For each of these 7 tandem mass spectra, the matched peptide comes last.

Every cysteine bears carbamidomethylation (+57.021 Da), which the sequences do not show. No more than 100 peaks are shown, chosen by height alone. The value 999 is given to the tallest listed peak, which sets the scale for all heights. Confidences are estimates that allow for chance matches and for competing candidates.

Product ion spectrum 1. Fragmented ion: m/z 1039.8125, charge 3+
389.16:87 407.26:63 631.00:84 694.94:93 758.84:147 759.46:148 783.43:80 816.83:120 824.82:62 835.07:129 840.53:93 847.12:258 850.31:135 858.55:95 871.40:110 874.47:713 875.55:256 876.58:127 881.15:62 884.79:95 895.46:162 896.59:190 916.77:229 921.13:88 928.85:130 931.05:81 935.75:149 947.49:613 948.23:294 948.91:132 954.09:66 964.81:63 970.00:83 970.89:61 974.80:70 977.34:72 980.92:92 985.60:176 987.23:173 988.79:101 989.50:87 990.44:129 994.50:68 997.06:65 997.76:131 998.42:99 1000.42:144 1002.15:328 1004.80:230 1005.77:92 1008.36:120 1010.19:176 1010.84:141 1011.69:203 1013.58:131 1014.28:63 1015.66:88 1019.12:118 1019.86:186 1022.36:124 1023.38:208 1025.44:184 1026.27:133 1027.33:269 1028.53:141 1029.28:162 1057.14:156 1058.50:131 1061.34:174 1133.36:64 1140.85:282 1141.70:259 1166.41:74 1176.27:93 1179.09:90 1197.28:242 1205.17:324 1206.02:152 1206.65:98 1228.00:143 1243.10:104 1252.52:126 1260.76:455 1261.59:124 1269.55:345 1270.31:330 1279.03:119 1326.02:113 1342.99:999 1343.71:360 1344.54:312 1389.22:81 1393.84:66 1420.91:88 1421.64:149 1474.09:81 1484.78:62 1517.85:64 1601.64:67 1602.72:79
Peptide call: YNGVFQECCQAEDKGACLLPKIETMR (high, 99%)
Source protein: Albumin (ALB, P02769) | Residues: 184-209 | Observed mass: 3116.416 Da
Ions assigned: y3-H2O or y6++ at 389.16; y3 at 407.26; y10++ at 631.00; y12++ at 694.94; y13++ at 758.84; y14++ at 816.83; y7 at 874.47; y7 M+1 at 875.55; y15++ at 881.15; y16++ at 916.77; y24+++ at 947.49; b8 at 998.42; y19++ at 1140.85; y20++ at 1205.17; y10 at 1260.76; y10 M+1 at 1261.59; y21++ at 1269.55; y22++ at 1342.99; y24++ at 1420.91; b13 at 1601.64; b13 M+1 at 1602.72

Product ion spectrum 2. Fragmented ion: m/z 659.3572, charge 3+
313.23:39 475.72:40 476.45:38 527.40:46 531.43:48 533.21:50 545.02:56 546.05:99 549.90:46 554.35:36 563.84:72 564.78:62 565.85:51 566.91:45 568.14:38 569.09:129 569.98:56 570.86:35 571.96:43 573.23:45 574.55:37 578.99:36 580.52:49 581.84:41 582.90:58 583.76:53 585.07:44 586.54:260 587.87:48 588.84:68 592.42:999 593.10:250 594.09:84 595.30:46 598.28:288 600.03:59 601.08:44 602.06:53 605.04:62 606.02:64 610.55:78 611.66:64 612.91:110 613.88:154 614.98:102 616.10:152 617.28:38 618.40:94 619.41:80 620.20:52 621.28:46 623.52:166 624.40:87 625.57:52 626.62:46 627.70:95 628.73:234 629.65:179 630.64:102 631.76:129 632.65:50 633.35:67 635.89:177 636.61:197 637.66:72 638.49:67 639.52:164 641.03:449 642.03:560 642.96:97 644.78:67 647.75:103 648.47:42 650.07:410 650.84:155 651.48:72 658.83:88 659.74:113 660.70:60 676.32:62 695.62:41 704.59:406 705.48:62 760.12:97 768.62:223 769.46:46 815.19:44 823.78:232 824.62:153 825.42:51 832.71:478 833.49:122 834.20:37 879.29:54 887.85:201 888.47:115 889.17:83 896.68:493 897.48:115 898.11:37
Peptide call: ALQQQGLTADKYKENLR (high, 99%)
Source protein: Foldase protein PrsA (prsA, P60747) | Residues: 101-117 | Observed mass: 1975.050 Da
Ions assigned: b3 at 313.23; y4 at 531.43; y15+++ or a6 at 598.28; y16+++ at 635.89; y12++ at 704.59; y13++ at 768.62; y14++ at 832.71; y15++ at 896.68

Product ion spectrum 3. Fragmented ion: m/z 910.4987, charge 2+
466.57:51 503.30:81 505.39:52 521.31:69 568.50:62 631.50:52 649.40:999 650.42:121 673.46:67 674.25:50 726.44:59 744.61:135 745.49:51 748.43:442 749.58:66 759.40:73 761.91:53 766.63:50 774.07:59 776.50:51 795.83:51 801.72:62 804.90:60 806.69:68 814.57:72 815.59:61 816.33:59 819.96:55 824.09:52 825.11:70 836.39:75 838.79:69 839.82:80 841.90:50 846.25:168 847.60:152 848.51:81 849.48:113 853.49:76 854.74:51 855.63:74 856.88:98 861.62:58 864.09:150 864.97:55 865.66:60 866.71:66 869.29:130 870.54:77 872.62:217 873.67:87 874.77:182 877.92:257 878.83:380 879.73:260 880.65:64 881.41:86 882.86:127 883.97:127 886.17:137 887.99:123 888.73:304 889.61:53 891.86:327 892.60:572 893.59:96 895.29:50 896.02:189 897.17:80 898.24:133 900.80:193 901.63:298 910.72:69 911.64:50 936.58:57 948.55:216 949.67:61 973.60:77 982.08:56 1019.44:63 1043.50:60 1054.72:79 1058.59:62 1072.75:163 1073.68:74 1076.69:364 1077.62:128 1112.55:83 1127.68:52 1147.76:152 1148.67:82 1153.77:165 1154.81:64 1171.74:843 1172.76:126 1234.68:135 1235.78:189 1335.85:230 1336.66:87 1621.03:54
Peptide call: AKATLTSAGATVVPSGFNK (high, 99%)
Source protein: Molybdopterin molybdenumtransferase (moeA, P65407) | Residues: 356-374 | Observed mass: 1818.983 Da
Ions assigned: b6-H2O at 568.50; y6-H2O at 631.50; y6 at 649.40; y6 M+1 at 650.42; b7 at 673.46; b8-H2O at 726.44; b8 at 744.61; b8 M+1 at 745.49; y7 at 748.43; y7 M+1 at 749.58; y8 at 847.60; y8 M+1 at 848.51; b10-NH3 at 855.63; b10 at 872.62; b10 M+1 at 873.67; precursor-H2O++ at 901.63; y9 at 948.55; y9 M+1 at 949.67; b11 at 973.60; b12-H2O at 1054.72; y11-H2O at 1058.59; b12 at 1072.75; b12 M+1 at 1073.68; y11 at 1076.69; y11 M+1 at 1077.62; y12 at 1147.76; y12 M+1 at 1148.67; b13-H2O at 1153.77; b13 at 1171.74; b13 M+1 at 1172.76; y13 at 1234.68; y14 at 1335.85; y14 M+1 at 1336.66; y17 at 1621.03

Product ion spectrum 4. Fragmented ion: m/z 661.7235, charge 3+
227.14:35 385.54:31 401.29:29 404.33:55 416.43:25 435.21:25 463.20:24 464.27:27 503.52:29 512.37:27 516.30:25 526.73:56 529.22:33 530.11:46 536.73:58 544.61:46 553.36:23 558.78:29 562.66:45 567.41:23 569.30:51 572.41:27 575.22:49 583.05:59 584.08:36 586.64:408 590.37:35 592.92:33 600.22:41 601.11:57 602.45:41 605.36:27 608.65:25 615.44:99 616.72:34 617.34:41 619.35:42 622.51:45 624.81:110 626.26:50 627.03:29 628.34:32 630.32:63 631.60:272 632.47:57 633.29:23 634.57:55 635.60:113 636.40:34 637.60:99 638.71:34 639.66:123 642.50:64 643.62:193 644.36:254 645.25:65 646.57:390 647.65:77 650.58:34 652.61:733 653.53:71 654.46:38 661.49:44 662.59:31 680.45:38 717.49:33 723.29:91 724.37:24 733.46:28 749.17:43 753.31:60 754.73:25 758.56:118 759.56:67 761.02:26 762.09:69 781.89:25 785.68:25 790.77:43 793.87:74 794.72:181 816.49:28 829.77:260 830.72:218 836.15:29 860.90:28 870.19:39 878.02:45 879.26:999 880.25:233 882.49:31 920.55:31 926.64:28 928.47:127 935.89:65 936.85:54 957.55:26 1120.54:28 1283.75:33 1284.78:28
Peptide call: LLVAAAIGISKDTDIRAQK (high, 98%)
Source protein: Inosine-5'-monophosphate dehydrogenase (guaB, P65169) | Residues: 220-238 | Observed mass: 1982.149 Da
Ions assigned: b2 at 227.14; y17+++ at 586.64; y5 at 615.44; y11++ at 637.60; b7 at 652.61; b7 M+1 at 653.53; y13++ at 723.29; y14++ at 758.56; y16++ at 829.77; y17++ at 879.26; y8-H2O at 928.47

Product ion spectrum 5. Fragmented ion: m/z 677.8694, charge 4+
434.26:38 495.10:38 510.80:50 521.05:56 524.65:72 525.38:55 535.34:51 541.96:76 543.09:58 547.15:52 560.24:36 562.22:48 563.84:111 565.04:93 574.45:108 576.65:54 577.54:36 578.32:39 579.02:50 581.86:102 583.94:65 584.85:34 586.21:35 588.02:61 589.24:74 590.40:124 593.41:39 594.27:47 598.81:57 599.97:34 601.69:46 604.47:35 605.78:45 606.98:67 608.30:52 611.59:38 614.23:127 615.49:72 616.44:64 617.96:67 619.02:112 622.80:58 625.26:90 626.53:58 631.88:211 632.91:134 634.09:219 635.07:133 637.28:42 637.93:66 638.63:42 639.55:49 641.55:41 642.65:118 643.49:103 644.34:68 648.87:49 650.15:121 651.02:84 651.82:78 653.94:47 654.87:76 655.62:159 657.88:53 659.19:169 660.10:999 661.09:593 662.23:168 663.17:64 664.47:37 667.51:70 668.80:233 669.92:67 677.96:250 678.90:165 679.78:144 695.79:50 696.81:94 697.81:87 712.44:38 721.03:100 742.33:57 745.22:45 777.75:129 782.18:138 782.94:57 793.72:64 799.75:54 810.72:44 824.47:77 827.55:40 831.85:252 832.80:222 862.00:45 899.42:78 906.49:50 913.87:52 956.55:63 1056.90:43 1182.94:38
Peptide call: SKDM(+15.99)ASYLKDADVIVSAVGKPGLVTK (fairly high, 95%)
Source protein: Bifunctional protein FolD (folD, A0A2X2JT03) | Residues: 192-217 | Observed mass: 2707.448 Da
Ions assigned: y6 or b11++ at 614.23; b13++ or y21+++ at 721.03; y16++ or b14++ at 777.75

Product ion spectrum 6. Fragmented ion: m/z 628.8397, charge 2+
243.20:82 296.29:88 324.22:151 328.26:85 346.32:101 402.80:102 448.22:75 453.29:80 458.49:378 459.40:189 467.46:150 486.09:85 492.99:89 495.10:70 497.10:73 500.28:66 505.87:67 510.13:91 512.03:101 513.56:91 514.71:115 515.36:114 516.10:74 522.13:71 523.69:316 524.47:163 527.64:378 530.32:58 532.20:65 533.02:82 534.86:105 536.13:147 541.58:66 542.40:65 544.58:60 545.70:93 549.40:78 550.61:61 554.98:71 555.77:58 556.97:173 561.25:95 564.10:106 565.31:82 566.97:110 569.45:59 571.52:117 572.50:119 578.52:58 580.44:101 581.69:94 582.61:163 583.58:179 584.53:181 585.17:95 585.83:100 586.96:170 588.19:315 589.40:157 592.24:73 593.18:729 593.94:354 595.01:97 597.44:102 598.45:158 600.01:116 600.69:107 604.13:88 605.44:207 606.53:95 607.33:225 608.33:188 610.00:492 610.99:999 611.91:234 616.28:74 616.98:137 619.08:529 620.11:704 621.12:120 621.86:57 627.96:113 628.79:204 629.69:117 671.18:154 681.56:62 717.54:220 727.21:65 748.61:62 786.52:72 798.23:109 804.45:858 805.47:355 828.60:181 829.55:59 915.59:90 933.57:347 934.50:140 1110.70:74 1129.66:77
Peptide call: (-17.03)-QVIESEELKAK (high, 99%)
Observed mass: 1255.665 Da
Ions assigned: a3 at 296.29; b3 at 324.22; y3-H2O at 328.26; y3 at 346.32; y7++ at 402.80; b4 at 453.29; y8++ at 467.46; y9++ at 523.69; y5 at 588.19; precursor-H2O++ at 620.11; y6 at 717.54; y7-H2O at 786.52; b7 at 798.23; y7 at 804.45; y7 M+1 at 805.47; y8 at 933.57; y8 M+1 at 934.50; b10 at 1110.70

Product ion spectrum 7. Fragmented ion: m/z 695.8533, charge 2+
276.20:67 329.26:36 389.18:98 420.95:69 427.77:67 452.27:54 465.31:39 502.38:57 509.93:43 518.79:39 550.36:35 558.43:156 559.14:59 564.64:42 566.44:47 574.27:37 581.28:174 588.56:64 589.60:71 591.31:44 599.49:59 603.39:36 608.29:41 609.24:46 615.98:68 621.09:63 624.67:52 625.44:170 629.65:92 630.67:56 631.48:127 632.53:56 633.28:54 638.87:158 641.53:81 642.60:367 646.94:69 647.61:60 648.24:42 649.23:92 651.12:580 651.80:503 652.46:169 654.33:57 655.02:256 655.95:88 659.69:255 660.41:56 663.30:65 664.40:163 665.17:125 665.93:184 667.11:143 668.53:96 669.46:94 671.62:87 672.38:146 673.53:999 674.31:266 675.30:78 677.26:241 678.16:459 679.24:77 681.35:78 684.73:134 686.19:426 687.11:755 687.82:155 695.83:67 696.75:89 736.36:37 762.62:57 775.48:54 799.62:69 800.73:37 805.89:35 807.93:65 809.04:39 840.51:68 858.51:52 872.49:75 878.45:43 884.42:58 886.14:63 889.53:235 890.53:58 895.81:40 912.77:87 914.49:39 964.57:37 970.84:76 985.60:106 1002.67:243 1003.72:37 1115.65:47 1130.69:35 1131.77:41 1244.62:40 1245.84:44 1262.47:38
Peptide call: CDILNSGELKNK (high, 99%)
Source protein: Pyruvate kinase (pyk, Q99TG5) | Residues: 144-155 | Observed mass: 1389.692 Da
Ions assigned: b2 at 276.20; b3 at 389.18; y10++ at 558.43; y11++ at 615.98; y5 at 631.48; y5 M+1 at 632.53; precursor-H2O++ at 687.11; y7 at 775.48; y8 at 889.53; y8 M+1 at 890.53; y9-NH3 or b9-NH3 at 985.60; y9 at 1002.67; y9 M+1 at 1003.72; y10 at 1115.65; b10 at 1130.69; b11 at 1244.62

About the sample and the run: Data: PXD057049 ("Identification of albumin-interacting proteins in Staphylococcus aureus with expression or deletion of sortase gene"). The sample is from Staphylococcus aureus. The sample: genotype: srtA deletion; treatment: albumin bait; extract: albumin pull-down. Proteolysis: trypsin. Fragment spectra were generated by CID and measured on LTQ Orbitrap Elite. Expect fragment mass errors of up to 0.5 m/z.